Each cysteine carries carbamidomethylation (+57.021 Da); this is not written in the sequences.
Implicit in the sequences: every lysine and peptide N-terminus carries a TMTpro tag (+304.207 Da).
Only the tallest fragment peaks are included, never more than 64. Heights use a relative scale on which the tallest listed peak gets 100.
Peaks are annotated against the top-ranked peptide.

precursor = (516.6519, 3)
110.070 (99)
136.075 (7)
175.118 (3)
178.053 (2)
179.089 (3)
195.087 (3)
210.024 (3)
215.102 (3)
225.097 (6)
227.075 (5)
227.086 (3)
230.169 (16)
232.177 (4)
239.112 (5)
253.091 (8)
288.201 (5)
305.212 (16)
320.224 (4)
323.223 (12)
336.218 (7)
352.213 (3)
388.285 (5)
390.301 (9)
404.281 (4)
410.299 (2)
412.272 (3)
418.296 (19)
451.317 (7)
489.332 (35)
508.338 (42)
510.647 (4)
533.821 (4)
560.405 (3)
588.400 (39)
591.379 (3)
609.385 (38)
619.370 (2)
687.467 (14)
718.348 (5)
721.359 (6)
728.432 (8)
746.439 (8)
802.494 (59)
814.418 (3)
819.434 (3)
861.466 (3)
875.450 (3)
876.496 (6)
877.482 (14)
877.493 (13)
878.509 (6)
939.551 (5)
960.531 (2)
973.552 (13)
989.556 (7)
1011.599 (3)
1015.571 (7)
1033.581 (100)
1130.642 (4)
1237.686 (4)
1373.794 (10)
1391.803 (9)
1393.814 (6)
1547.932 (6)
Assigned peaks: 451.317 y1; 508.338 y2; 609.385 y3; 746.439 y4; 861.466 y5; 960.531 y6; 1130.642 y8; 418.296 b1; 489.332 b2; 588.400 b3; 687.467 b4; 802.494 b5; 939.551 b6; 591.379 y3-H2O; 728.432 y4-H2O; 390.301 a1; 560.405 a3; 510.647 parent-H2O+++; 1547.932 parent; 215.102 int VD; 225.097 int DH-CO; 239.112 int HT; 253.091 int DH; 110.070 imm H; 305.212 cleaved tag
Possible peptides:
- IAVVDHTGK (confidence 99%)
Mods: only the fixed ones
Chemical formula: C57[13C]14H120N14[15N]4O19
Monoisotopic mass: 1546.9328 Da
Error: +0.7 ppm
Matched intensity: 58%
Bonds covered: 8 of 8
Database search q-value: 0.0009

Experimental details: The proteins had been digested by trypsin. Spectrometer: Orbitrap Exploris 480. Multiply charged fragments may be listed at their singly charged m/z, since the data were charge-deconvoluted.